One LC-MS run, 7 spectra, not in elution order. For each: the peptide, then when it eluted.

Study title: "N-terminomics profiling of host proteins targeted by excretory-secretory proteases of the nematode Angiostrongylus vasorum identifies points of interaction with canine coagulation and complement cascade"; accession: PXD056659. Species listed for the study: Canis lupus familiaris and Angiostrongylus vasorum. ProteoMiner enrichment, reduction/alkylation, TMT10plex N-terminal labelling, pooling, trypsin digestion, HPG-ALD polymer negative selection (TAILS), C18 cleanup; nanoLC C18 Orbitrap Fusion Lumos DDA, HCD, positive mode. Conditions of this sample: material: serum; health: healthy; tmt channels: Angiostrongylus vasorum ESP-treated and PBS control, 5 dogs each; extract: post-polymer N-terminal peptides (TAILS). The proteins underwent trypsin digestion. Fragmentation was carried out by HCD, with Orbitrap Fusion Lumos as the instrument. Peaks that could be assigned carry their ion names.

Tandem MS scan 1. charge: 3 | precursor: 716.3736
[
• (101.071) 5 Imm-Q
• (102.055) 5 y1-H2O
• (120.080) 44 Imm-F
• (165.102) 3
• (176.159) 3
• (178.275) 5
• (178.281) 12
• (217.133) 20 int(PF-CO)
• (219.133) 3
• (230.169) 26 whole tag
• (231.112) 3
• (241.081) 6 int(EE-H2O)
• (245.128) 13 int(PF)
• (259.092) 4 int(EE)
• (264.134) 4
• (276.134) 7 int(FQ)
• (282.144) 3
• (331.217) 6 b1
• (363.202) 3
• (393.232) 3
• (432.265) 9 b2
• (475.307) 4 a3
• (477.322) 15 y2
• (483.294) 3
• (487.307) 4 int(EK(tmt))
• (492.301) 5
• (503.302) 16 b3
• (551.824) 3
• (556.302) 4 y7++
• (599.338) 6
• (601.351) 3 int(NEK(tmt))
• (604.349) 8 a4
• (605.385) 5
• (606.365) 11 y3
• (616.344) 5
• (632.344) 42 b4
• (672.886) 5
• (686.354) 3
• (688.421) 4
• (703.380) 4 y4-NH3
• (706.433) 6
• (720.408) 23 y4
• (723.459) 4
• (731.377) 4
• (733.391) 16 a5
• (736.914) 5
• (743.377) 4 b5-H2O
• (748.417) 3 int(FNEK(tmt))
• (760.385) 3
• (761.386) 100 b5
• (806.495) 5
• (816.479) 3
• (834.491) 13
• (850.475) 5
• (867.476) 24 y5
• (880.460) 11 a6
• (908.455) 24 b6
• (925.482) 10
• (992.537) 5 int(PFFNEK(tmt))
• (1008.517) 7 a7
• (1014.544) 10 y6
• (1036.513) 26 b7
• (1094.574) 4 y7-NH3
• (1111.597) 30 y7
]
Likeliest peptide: (tmt)-TTAEEFQPFFNEK(tmt)T [99%]
tR = 92.0 min

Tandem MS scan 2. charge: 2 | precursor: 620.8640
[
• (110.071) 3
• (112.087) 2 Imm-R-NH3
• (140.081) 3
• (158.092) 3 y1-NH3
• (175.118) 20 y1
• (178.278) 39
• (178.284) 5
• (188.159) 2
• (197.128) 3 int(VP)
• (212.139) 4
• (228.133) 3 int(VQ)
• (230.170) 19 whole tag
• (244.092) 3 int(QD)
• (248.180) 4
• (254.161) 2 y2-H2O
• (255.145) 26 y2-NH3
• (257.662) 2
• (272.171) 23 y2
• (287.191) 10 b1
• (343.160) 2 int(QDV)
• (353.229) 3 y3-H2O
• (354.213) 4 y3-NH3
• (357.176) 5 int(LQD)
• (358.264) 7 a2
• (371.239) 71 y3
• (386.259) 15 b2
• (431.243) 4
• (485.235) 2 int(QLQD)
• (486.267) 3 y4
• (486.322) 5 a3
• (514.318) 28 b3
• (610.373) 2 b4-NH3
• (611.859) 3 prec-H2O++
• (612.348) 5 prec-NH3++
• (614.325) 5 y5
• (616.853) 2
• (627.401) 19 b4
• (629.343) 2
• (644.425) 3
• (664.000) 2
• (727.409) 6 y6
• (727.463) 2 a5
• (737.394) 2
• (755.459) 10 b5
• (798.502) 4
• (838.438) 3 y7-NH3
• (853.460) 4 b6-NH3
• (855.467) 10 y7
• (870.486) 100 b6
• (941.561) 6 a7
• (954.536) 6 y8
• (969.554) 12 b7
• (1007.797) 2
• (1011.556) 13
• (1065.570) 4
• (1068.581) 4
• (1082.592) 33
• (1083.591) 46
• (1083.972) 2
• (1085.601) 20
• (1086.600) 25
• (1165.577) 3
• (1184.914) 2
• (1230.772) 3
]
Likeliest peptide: (tmt)-GVQLQDVPR [99%]
tR = 57.9 min

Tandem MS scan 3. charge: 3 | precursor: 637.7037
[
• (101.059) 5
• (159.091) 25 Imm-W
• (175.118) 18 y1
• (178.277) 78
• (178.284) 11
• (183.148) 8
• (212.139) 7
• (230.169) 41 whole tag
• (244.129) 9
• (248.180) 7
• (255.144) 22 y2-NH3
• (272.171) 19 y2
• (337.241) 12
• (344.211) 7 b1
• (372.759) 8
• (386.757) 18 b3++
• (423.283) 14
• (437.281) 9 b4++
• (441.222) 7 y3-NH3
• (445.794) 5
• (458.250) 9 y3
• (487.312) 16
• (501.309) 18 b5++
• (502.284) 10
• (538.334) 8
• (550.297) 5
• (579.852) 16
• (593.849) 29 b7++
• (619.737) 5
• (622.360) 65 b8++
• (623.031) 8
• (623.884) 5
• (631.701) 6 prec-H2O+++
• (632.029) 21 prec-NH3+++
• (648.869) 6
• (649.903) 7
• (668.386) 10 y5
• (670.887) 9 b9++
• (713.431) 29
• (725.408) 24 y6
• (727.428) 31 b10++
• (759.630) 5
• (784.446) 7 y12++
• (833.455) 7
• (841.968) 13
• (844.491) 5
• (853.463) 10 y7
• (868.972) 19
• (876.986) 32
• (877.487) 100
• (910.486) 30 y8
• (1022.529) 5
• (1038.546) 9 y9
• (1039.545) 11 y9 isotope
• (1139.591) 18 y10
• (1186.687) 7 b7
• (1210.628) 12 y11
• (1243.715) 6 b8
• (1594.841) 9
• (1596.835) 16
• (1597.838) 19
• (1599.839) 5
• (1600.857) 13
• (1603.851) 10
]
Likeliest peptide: (tmt)-NK(tmt)ATQGQGPIWPR [99%]
tR = 57.1 min

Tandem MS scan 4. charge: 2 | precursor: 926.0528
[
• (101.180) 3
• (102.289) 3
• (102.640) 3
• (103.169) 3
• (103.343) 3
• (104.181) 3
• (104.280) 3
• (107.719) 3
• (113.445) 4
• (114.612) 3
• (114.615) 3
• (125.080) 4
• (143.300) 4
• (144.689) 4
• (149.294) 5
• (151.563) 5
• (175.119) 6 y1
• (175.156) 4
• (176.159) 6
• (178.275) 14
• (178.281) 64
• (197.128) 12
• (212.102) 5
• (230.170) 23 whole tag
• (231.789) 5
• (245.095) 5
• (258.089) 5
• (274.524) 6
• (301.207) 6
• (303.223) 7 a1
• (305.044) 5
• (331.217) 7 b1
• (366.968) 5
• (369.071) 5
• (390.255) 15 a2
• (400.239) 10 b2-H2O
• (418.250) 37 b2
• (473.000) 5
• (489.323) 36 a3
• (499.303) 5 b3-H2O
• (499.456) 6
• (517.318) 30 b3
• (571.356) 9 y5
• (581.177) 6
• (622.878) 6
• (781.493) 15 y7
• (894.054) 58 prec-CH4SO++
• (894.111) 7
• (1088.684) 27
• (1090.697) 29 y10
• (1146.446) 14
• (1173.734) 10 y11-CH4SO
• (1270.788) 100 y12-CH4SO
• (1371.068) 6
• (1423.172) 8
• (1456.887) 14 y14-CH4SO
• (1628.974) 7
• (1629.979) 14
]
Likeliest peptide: (tmt)-TSVPM(ox)PVLPLPVLSR [99%]
tR = 120.2 min

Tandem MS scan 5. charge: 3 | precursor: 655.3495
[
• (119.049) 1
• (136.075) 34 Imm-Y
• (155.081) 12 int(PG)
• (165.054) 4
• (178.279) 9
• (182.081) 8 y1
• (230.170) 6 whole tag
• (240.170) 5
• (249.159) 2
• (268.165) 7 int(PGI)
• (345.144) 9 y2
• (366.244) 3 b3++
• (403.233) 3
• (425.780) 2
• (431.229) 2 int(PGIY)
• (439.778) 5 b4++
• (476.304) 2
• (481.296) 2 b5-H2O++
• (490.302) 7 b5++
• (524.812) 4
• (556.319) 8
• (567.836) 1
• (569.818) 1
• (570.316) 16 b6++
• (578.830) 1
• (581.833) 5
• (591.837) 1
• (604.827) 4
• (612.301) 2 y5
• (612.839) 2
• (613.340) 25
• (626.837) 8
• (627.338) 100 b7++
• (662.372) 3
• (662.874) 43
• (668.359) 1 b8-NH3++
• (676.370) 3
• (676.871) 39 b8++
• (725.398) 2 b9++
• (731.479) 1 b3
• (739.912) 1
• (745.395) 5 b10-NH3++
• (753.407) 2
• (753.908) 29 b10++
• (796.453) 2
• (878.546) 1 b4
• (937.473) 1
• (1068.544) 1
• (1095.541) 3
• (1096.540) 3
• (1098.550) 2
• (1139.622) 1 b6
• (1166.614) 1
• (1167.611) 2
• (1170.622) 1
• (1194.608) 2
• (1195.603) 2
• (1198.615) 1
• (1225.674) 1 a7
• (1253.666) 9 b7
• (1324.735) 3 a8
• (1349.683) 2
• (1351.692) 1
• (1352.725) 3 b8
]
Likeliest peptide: (tmt)-SGK(tmt)FTC(cam)NVPGIYY [99%]
tR = 84.7 min

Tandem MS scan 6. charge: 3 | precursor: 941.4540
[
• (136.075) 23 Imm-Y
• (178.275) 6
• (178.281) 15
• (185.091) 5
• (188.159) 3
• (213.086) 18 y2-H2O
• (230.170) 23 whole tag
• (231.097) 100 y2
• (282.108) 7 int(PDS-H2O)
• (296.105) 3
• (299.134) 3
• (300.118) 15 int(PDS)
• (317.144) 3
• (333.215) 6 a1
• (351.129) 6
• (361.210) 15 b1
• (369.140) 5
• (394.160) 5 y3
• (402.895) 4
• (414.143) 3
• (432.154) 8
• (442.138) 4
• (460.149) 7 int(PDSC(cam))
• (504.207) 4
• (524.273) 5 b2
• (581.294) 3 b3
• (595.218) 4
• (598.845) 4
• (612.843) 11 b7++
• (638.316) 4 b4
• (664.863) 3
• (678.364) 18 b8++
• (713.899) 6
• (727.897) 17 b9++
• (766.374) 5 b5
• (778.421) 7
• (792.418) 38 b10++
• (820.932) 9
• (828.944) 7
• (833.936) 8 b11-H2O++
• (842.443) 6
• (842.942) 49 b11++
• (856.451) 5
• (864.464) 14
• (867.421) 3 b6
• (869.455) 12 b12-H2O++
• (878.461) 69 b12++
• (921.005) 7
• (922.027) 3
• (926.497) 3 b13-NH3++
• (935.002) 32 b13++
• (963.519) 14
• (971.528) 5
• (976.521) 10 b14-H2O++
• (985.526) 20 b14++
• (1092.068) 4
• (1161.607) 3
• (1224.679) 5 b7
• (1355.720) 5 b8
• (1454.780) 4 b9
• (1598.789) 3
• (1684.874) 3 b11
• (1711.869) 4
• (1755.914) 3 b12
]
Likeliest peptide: (tmt)-MYGGQTK(tmt)MVETALTPDSC(cam)YPD [99%]
tR = 87.1 min

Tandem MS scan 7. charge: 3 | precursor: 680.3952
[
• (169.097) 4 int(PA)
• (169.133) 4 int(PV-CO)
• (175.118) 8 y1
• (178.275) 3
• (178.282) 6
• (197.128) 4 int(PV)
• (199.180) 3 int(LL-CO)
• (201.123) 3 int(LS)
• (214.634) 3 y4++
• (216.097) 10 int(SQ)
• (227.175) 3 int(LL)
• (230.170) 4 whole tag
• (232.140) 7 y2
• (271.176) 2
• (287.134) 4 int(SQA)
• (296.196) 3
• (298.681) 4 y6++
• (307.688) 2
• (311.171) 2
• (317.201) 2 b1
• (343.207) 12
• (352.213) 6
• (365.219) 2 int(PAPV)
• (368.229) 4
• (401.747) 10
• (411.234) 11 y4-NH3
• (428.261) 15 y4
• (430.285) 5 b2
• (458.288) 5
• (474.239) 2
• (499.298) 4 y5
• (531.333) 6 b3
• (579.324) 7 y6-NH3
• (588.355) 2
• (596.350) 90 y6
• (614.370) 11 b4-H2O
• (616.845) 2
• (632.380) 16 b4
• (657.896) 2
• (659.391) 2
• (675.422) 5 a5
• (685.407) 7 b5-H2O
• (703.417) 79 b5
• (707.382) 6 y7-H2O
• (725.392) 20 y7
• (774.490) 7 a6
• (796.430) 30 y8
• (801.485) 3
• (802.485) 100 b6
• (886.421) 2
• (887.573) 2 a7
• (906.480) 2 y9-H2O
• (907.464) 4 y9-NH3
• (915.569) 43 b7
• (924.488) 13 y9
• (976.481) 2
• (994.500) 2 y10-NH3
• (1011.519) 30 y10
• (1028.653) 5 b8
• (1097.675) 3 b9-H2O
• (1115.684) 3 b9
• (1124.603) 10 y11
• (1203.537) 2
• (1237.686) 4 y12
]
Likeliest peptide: (tmt)-SLTTAVLLSQAEPAPVGR [99%]
tR = 91.2 min